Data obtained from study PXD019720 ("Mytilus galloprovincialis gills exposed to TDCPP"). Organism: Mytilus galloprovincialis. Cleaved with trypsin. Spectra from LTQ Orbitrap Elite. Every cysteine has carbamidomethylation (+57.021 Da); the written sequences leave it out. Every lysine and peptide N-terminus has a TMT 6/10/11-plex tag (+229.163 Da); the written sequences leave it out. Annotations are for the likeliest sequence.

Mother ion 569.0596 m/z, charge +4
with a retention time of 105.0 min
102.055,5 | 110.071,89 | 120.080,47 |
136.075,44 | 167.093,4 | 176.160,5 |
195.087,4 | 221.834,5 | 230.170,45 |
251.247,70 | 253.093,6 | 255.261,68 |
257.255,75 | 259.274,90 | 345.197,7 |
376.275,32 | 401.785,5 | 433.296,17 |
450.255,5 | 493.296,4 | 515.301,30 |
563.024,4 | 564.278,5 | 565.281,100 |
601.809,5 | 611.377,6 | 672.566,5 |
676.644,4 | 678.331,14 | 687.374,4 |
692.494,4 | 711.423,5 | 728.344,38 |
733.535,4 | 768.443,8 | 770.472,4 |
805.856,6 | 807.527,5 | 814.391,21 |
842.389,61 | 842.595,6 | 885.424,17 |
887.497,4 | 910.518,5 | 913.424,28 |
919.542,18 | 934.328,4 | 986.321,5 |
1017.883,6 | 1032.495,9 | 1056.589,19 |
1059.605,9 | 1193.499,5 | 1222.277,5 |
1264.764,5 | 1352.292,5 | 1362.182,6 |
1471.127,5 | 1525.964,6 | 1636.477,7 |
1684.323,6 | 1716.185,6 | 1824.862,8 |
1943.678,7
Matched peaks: y1 +K = 376.275; y2 +K = 733.535; b2 +GY = 450.255; b3 +D = 565.281; b4 +Y = 728.344; b5 +N = 842.389; b6 +A = 913.424; a5 = 814.391; a6 = 885.424; imm. H = 110.071; imm. F = 120.080; imm. Y = 136.075; intact tag = 230.170
Interpretation: GYDYNAFHDDIKK
Confidence: very strong, 99%
Competing matches: none close
Share of listed intensity explained: 46%
Bond coverage: 7 of 12
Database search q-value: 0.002
Taxon: Mytilus galloprovincialis